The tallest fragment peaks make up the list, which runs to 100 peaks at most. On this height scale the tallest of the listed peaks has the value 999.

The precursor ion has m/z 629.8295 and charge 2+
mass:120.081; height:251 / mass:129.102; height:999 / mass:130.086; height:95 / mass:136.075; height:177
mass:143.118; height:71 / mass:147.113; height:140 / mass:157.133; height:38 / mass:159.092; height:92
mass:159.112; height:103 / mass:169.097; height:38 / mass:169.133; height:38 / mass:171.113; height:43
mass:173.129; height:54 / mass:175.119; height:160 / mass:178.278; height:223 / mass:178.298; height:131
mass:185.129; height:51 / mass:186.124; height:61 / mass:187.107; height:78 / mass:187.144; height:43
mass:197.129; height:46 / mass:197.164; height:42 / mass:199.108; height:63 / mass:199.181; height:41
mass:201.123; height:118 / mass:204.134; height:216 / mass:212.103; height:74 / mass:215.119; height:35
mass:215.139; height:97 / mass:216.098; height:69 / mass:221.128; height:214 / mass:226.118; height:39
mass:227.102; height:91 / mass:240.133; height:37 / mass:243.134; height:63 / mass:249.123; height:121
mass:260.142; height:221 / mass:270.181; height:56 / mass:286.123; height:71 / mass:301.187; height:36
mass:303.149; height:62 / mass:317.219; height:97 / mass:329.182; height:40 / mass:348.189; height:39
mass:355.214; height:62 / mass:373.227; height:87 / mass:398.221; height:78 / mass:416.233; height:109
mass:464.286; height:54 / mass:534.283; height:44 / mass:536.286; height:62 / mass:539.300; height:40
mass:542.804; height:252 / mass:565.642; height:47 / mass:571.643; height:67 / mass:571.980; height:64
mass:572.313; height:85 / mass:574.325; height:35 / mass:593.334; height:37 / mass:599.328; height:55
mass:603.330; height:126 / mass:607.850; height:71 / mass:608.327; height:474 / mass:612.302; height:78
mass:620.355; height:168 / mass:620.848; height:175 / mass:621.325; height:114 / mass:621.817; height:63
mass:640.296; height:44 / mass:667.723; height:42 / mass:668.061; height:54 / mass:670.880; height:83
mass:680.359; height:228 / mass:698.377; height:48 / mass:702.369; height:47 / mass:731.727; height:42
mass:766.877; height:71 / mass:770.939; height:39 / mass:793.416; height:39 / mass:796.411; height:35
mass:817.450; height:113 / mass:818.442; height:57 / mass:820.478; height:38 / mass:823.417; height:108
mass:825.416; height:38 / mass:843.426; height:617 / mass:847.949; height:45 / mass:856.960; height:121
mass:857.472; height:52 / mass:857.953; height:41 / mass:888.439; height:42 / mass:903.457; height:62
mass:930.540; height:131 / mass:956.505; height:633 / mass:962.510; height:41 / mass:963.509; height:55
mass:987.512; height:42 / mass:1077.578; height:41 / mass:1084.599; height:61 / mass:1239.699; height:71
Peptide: [+43.0058]-MKLYSEFLGK
Probability correct: 0.90
Modifications: carbamylation on the N-terminus
Calculated monoisotopic mass: 1257.6427 Da
Mass error: +1.4 ppm
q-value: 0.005
Precursor neutral mass: 1257.644 Da
Ion assignments: 147.113 [y1], 204.134 [y2], 317.219 [y3], 464.286 [y4], 593.334 [y5], 680.359 [y6], 843.426 [y7], 956.505 [y8], 1084.599 [y9], 542.804 [y9++], 303.149 [b2], 416.233 [b3], 129.102 [y1-H2O], 130.086 [y1-NH3], 186.124 [y2-H2O], 187.107 [y2-NH3], 825.416 [y7-H2O], 286.123 [b2-NH3], 398.221 [b3-H2O], 120.081 [imm(F)], 136.075 [imm(Y)]

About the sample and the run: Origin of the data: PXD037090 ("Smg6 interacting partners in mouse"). The sample material stems from Mus musculus. Sample details: material: chromatoid body from testis; genotype: Smg6 germ-cell conditional knockout (Ngn3-Cre); extract: DDX4 immunoprecipitation (chromatoid body isolation). The sample was digested using trypsin. Instrument and fragmentation method: LTQ Orbitrap Elite, HCD.